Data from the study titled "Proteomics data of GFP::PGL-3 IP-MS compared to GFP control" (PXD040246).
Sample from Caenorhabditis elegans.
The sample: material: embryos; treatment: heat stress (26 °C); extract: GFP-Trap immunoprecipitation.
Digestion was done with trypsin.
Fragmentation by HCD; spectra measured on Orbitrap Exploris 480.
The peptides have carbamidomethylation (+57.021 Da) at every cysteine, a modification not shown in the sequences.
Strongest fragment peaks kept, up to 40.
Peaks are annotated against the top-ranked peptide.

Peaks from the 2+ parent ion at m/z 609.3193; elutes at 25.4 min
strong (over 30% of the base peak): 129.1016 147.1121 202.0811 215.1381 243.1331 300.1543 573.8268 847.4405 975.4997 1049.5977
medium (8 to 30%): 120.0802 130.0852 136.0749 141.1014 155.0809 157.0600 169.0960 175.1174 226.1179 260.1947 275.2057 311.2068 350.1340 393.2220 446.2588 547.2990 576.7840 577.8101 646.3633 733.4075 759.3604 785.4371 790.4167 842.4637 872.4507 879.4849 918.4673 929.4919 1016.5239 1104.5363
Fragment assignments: y1 +R = 175.1174, y4 +MIQ = 547.2990, y5 +V = 646.3633, y6 +S = 733.4075, y7 +G = 790.4167, y8 +G = 847.4405, y9 +A = 918.4673, y10 +G = 975.4997, y11 +E = 1104.5363, b2 +IE = 243.1331, b3 +G = 300.1543, a2 = 215.1381, int. GGS = 202.0811
Leading candidate: IEGAGGSVMIQR
Probability correct: 0.99
PTMs: none
Molecular formula: C50H88N16O17S
Species: Caenorhabditis elegans
Observed mass: 1216.624 Da
Residues whose order the peaks leave open: M9-Q11